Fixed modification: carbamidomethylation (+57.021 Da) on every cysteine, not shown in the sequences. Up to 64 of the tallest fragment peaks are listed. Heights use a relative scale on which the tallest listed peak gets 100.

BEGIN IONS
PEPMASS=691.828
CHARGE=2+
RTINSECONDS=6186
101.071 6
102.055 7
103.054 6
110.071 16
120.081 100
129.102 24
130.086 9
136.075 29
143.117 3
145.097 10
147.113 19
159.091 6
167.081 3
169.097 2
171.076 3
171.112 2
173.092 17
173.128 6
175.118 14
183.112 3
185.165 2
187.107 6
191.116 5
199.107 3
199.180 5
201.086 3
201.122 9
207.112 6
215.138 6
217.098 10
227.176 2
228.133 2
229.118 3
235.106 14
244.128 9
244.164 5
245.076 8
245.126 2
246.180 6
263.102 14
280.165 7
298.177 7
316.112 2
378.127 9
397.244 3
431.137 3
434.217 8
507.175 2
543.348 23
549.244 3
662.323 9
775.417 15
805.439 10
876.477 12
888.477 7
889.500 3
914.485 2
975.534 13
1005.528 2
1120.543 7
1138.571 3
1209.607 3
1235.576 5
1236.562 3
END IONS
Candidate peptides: {"FDDEADFPSLVK": "99%"}
Mods: none; Molecular formula: C63H91N13O22; Calculated monoisotopic mass: 1381.6402 Da; Matched intensity: 59%; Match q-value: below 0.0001; From protein: SERBP1 (MEDL_66339, A0A8S3VMA5); Location: 336-347; Precursor neutral mass: 1381.641 Da
Ion assignments: imm. E = 102.055 | imm. F = 120.081 | y1-H2O = 129.102 | y1-NH3 = 130.086 | y1 = 147.113 | internal EA-CO = 173.092 | internal SL-CO = 173.128 | internal SL-H2O = 183.112 | internal EA = 201.086 | internal SL = 201.122 | a2 = 235.106 | internal DE = 245.076 | internal FP = 245.126 | y2 = 246.180 | b2 = 263.102 | internal PSL-H2O = 280.165 | internal PSL = 298.177 | internal DEA = 316.112 | b3 = 378.127 | internal PSLV = 397.244 | internal DDEA = 431.137 | b4 = 507.175 | y5 = 543.348 | y7 = 805.439 | y8 = 876.477 | y9 = 1005.528 | y10 = 1120.543 | y11 = 1235.576 | b11 = 1236.562

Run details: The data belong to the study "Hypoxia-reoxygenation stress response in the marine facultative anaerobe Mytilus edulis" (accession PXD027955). Sample species: Mytilus edulis. The sample: material: digestive gland mitochondria; extract: phosphoprotein enrichment; treatment: normoxic control. enzyme=trypsin. Note that the instrument was Q Exactive.